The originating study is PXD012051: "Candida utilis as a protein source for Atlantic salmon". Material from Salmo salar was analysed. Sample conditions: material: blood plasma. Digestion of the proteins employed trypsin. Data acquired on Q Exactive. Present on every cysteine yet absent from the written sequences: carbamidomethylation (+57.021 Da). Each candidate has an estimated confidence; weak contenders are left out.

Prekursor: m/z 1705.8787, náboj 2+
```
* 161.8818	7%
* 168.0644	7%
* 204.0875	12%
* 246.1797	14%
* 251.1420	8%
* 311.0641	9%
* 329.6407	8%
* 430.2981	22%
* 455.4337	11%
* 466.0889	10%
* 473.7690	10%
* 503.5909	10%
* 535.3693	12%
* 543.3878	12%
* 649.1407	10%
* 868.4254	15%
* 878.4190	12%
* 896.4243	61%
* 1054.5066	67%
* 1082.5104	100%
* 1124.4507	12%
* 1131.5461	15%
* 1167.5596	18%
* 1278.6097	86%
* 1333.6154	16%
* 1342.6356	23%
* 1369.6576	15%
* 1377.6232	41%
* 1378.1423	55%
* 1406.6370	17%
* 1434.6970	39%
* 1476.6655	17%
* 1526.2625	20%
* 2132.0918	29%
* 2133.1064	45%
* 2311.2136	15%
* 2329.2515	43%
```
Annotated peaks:
246.1797  y2
430.2981  y4
543.3878  y5
2133.1064  y20
2329.2515  y22
896.4243  b8
1082.5104  b9
1278.6097  b11
878.4190  b16++
1131.5461  b20++
1342.6356  b24++
1378.1423  b25++
1434.6970  b26++
2311.2136  y22-H2O
1333.6154  b24-H2O++
1054.5066  a9
Shortlist:
1. FASPQLDHWPVPGGHQ[Deamidated]YTLEATSYALLALVK, probability 75%
2. other, probability 25%
Observed mass: 3409.743 Da